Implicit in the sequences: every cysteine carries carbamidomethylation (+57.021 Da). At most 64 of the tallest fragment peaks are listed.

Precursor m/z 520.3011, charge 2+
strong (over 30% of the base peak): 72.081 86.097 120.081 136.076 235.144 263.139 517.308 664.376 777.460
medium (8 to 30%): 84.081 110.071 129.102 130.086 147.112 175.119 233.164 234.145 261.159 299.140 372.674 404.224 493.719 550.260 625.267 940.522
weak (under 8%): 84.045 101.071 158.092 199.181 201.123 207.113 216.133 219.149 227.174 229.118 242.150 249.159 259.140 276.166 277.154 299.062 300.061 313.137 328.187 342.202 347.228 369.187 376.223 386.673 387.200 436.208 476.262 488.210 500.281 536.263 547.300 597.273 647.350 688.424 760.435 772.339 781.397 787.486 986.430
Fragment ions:
175.119 → y1
276.166 → y2
404.224 → y3
517.308 → y4
664.376 → y5
777.460 → y6
940.522 → y7
263.139 → b2
376.223 → b3
158.092 → y1-NH3
259.140 → y2-NH3
387.200 → y3-NH3
500.281 → y4-NH3
647.350 → y5-NH3
760.435 → y6-NH3
235.144 → a2
233.164 → int(LF-CO)
242.150 → int(LQ)
249.159 → int(YL-CO)
261.159 → int(LF)
277.154 → int(YL)
72.081 → immonium V
84.045 → immonium Q-NH3
86.097 → immonium L/I
101.071 → immonium Q
120.081 → immonium F
136.076 → immonium Y
Ranking:
1. VYLFLQTR (confidence 99%)
Elemental formula: C50H78N12O12
Theoretical neutral mass: 1038.5862 Da
Matched intensity: 71%
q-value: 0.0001
Order taken from the database: none

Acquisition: For digestion, trypsin was used.